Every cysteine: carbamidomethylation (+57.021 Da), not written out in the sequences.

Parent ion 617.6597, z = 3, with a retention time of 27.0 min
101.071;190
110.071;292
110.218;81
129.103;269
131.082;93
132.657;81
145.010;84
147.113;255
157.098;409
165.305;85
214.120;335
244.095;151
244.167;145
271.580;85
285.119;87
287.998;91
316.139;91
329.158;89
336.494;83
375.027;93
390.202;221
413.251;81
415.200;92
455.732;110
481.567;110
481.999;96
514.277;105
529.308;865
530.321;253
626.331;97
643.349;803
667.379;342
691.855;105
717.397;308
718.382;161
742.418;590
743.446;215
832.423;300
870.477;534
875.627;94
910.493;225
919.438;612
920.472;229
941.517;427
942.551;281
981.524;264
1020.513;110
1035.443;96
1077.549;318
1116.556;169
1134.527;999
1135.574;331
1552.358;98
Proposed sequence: [+42.0106]-LRAFHNEAQVNPERK (confidence 99%)
Modifications: acetylation on the N-terminus; Share of listed intensity explained: 35%; Backbone bonds with an ion: 6 of 14
Assignments: imm. Q = 101.071, imm. H = 110.071, y1-H2O = 129.103, y1 = 147.113, b7++ = 455.732, y4 = 529.308, y5-NH3 = 626.331, y5 = 643.349, y6 = 742.418, y7 = 870.477, y8 = 941.517

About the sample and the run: Derived from Homo sapiens. Proteins were cut into peptides with trypsin. Fragmentation = HCD.